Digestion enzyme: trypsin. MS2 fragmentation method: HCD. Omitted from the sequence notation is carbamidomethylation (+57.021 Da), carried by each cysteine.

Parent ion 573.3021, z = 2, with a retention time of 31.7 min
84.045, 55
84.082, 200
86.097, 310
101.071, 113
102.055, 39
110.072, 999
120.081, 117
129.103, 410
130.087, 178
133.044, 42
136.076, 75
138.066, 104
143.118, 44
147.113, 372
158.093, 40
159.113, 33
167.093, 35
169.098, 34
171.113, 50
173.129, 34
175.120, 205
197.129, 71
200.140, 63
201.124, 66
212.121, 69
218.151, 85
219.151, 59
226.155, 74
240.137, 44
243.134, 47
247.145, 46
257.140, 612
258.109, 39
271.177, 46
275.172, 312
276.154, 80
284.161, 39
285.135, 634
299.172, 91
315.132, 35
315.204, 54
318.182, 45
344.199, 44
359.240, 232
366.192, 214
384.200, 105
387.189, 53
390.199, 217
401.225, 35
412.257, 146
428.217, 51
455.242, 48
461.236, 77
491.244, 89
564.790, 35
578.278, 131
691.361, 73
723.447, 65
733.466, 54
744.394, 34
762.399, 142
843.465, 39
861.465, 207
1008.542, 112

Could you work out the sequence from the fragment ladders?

The precursor at m/z 573.3021, charge 2+, has a neutral mass of 1144.590 Da.

The y series is read from the C-terminus and starts from water plus a proton (19.018):
y1 147.113: +128.095 = K
y? 275.172: +128.059 = a gap that may be Q, or A + G (this step gives no order)
y? 390.199: +115.027 = perhaps D
y? 491.244: +101.045 = T
y? 578.278: +87.034 = S
y? 691.361: +113.083 = L/I
y? 762.399: +71.038 = A
y? 861.465: +99.066 = V
y? 1008.542: +147.077 = F
Last y ion to MH+: 137.05 = H

From the N-terminus, the b series, with one proton (1.007) as its origin:
b2 285.135: +284.128 = a gap that may be F + H (this step gives no order)
b3 384.200: +99.065 = V
b4 455.242: +71.042 = A

From these steps alone: HFVALST[115.027 Da][128.059 Da]K. L is written for L/I.

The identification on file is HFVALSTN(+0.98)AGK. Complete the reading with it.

115.027: N(+0.98), 115.027 by calculation
128.059: AG, 128.059 by calculation
Whole peptide: calculated 1144.588 Da, measured 1144.590.

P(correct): 85%
Competing matches: HFVALSTN(+0.98)GAK, 10%
Peak annotations (best match):
m/z 147.113: y1
m/z 275.172: y3
m/z 390.199: y4
m/z 491.244: y5
m/z 578.278: y6
m/z 691.361: y7
m/z 762.399: y8
m/z 861.465: y9
m/z 1008.542: y10
m/z 285.135: b2
m/z 384.200: b3
m/z 455.242: b4
m/z 129.103: y1-H2O
m/z 130.087: y1-NH3
m/z 744.394: y8-H2O
m/z 843.465: y9-H2O
m/z 366.192: b3-H2O
m/z 257.140: a2
m/z 564.790: p-NH3++
m/z 143.118: int. VA-CO
m/z 171.113: int. VA
m/z 173.129: int. LS-CO
m/z 201.124: int. LS
m/z 219.151: int. FV-CO
m/z 247.145: int. FV
m/z 318.182: int. FVA
m/z 84.082: K-NH3 immonium
m/z 86.097: L/I immonium
m/z 110.072: H immonium
m/z 120.081: F immonium